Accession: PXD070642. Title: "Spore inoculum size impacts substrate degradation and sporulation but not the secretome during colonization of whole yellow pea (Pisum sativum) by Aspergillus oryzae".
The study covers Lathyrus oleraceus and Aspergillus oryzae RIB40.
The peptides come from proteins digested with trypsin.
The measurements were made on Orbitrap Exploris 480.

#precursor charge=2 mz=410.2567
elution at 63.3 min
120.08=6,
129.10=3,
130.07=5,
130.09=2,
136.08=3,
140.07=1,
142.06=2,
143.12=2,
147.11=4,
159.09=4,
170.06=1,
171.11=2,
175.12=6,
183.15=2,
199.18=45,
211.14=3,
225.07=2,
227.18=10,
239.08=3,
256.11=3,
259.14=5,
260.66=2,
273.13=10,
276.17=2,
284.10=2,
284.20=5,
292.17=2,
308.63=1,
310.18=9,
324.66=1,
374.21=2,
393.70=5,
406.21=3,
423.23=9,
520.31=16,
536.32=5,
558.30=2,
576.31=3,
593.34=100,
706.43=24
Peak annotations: imm(F) at 120.08; internal LG-CO at 143.12; internal LG at 171.11; y1 at 175.12; a2 at 199.18; b2 at 227.18; y2-NH3 at 259.14; y2 at 276.17; b3 at 284.20; y3-NH3 at 406.21; y3 at 423.23; y4 at 536.32; y5-NH3 at 576.31; y5 at 593.34; y6 at 706.43
Best match: LLGLFTR (prob. 99%)
Elemental formula: C39H66N10O9
Theoretical neutral mass: 818.5014 Da
Share of listed intensity explained: 72%
From protein: Probable beta-galactosidase C (lacC, Q2UMD5)
Location: 372-378
Residues the ladder does not order: none